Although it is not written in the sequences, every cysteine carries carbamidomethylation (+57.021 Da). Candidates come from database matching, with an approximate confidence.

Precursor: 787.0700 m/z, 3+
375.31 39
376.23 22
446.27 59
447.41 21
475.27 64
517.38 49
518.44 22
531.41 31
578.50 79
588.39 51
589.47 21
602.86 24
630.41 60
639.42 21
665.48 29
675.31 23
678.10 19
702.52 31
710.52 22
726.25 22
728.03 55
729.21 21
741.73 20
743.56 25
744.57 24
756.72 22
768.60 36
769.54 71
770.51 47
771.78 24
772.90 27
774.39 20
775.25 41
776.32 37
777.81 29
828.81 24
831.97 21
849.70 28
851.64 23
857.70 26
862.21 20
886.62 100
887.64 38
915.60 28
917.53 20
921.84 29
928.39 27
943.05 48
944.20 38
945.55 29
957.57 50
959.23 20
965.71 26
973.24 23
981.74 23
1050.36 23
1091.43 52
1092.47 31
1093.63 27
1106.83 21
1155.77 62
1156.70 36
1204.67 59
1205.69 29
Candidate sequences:
  [+42.0106]-AFDVLSDDDALPLDSLLAAISR, probability 0.90
PTMs: acetylation on the N-terminus | Formula: C104H167N25O37 | Calculated monoisotopic mass: 2358.1955 Da | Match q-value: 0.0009 | Residues the ladder does not order: A1-F2, D3-V4, D9-A10, P12-L13, D14-S15, I20-R22
Ions assigned:
y17²⁺	886.62
y11²⁺	578.50
b4	475.27
y11	1155.77
y6	630.41
b11	1204.67
y4	446.27
y14²⁺	728.03
b10	1091.43
b5	588.39
b18²⁺	957.57
y5	517.38
y18²⁺	943.05
y3	375.31
y11 iso1	1156.70
b10 iso1	1092.47
y9	945.55
b11 iso1	1205.69
y7	743.56
b11²⁺	602.86
b6	675.31
y20²⁺	1050.36
y5 iso1	518.44
b5 iso1	589.47
y4 iso1	447.41

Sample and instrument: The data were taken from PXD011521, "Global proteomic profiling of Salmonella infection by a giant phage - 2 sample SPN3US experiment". Cells pelleted and boiled in SDS buffer; SDS-PAGE with six gel slices per lane; TCEP reduction, iodoacetamide alkylation, trypsin digestion; label-free HPLC-ESI-MS/MS on an LTQ Orbitrap Velos Pro. The digesting enzyme was trypsin. Run on LTQ Orbitrap Velos. Expect fragment mass errors of up to 0.5 m/z.